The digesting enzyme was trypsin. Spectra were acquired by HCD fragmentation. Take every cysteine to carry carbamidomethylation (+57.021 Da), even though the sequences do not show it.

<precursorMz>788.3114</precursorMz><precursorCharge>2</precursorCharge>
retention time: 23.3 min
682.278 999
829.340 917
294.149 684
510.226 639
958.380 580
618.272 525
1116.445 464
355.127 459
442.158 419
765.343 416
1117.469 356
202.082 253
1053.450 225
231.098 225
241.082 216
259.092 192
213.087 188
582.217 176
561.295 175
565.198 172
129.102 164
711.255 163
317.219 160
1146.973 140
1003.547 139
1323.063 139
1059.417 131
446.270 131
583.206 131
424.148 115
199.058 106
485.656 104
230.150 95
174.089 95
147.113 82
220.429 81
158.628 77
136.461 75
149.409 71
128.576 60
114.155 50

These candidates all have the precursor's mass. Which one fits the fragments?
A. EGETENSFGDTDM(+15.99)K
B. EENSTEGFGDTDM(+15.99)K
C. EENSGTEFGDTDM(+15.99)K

C; EENSGTEFGDTDM(+15.99)K. Match counts for b and y ions: 5 for A, 7 for B and 9 for C.

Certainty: 99%
Assignments: {"147.113": "y1+", "294.149": "y2+", "510.226": "y4+", "682.278": "y6+", "829.340": "y7+", "958.380": "y8+", "1059.417": "y9+", "1116.445": "y10+", "259.092": "b2+", "129.102": "y1-H2O+", "230.150": "y2-CH4SO+", "618.272": "y6-CH4SO+", "765.343": "y7-CH4SO+", "241.082": "b2-H2O+", "355.127": "b3-H2O+", "442.158": "b4-H2O+", "231.098": "a2+", "174.089": "internal-NS-CO", "202.082": "internal-NS"}